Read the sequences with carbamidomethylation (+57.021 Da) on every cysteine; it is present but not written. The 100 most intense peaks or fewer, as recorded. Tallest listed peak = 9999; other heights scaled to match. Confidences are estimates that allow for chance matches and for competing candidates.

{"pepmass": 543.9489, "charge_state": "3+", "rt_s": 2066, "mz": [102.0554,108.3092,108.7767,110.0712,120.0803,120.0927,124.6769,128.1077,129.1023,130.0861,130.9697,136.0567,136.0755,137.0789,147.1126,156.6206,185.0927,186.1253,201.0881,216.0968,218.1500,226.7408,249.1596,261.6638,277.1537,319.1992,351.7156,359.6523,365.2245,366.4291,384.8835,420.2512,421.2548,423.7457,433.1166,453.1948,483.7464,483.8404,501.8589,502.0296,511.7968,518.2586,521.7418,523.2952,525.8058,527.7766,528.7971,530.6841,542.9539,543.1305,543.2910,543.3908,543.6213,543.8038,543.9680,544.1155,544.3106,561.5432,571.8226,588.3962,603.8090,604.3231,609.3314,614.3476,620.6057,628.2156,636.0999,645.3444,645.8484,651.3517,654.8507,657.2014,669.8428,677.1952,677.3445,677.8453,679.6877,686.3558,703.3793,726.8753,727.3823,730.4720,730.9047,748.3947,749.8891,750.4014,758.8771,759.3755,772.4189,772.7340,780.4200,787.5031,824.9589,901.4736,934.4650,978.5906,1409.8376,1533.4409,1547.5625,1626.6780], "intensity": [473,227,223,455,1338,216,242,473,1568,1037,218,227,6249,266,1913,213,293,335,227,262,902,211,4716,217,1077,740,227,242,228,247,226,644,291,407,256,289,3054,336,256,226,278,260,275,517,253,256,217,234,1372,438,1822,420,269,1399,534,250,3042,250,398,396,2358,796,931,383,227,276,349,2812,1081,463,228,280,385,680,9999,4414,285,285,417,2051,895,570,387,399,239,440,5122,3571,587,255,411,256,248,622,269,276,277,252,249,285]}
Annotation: 102.06 immonium E; 120.08 immonium F; 129.10 y1-H2O; 130.09 y1-NH3; 136.08 immonium Y; 137.08 immonium Y isotope; 147.11 y1; 218.15 y2; 249.16 a2; 277.15 b2; 319.20 y3; 420.25 y4; 421.25 y4 isotope; 483.75 b8-H2O++; 603.81 y11++; 645.34 y12-CH4SO++; 645.85 y12-CH4SO++ isotope; 677.34 y12++; 677.85 y12++ isotope; 726.88 y13-CH4SO++; 727.38 y13-CH4SO++ isotope; 758.88 y13++; 759.38 y13++ isotope
Peptide call: LYFSRLM[Oxidation]GPETTAK, 99%
Modifications: oxidation on M7 | Calculated mass: 1628.8232 Da | Bond coverage: 7 of 13 | Taxon: Homo sapiens | Precursor neutral mass: 1628.825 Da | Residues whose order the peaks leave open: S4-E10

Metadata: Taxon: Homo sapiens. The peptides result from digestion with trypsin. Method used for fragmentation: HCD.